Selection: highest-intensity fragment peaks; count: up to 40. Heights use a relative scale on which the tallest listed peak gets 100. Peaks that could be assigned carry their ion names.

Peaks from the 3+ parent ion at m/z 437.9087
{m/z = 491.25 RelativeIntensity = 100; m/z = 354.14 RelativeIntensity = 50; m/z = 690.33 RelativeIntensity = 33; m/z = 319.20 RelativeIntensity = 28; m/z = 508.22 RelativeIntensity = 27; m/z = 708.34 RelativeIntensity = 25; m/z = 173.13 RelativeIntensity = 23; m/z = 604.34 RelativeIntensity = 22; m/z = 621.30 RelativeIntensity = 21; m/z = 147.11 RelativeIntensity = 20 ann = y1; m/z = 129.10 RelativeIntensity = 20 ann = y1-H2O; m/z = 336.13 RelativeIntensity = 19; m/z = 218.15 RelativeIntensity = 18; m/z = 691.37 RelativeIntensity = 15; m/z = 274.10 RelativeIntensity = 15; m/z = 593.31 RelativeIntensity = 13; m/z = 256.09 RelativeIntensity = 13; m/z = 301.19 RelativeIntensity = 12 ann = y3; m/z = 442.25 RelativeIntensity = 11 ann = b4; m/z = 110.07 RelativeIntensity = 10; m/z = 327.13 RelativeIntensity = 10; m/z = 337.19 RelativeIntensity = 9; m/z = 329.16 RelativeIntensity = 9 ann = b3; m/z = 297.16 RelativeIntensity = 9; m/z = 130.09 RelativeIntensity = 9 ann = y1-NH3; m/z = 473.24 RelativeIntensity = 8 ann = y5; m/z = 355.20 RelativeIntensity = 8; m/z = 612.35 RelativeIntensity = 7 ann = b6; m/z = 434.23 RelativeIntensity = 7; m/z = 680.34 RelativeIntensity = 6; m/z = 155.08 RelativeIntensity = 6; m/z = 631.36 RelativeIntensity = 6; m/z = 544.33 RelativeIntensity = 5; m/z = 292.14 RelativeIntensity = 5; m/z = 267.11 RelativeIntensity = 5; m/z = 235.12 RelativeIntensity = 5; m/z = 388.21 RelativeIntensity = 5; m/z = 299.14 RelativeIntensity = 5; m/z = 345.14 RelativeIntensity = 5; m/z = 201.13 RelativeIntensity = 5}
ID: RGDIIGVQGN[Deamidated]PGK (confidence 65%); or RGDIIGVQ[Deamidated]GNPGK (confidence 20%)

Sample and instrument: Species of origin: Homo sapiens. The sample: strain: RKO; material: cell lysate; health: colorectal cancer; treatment: vehicle (DMSO). The sample was digested using trypsin. The measurements used Orbitrap Fusion Lumos as the mass spectrometer and HCD for fragmentation.